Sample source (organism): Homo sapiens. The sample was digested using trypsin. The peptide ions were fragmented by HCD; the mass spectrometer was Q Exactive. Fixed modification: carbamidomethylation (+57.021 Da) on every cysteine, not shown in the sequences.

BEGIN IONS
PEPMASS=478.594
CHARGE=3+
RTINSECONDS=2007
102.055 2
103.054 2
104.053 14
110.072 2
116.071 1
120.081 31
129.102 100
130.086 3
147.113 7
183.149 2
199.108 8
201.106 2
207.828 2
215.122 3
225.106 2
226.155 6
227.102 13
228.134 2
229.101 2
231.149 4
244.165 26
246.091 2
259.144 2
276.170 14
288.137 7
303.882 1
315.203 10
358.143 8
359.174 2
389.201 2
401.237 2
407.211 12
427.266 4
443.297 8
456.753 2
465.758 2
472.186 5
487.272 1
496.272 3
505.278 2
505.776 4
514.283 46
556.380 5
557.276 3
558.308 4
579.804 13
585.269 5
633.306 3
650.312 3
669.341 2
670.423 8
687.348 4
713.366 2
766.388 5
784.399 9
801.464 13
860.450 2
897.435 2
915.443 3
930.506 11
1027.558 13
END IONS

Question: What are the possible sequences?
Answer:
1. FKMPEMNIKAPK, probability 99%

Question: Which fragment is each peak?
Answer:
102.055  imm(E)
104.053  imm(M)
120.081  imm(F)
129.102  y1-H2O
130.086  y1-NH3
147.113  y1
199.108  internal-PE-CO
201.106  internal-MP-CO
226.155  y2-H2O
227.102  internal-PE
228.134  internal-NI
229.101  internal-MP
244.165  y2
246.091  internal-MN
259.144  b2-NH3
276.170  b2
315.203  y3
358.143  internal-MPE
359.174  internal-MNI
389.201  b3-H2O
401.237  y7^2
407.211  b3
427.266  internal-NIKA
443.297  y4
456.753  y8-H2O^2
465.758  y8^2
472.186  internal-PEMN
487.272  internal-MNIK
505.278  y9-H2O^2
514.283  y9^2
556.380  y5
579.804  y10^2
585.269  internal-PEMNI
633.306  b5
670.423  y6
713.366  internal-PEMNIK
801.464  y7
930.506  y8
1027.558  y9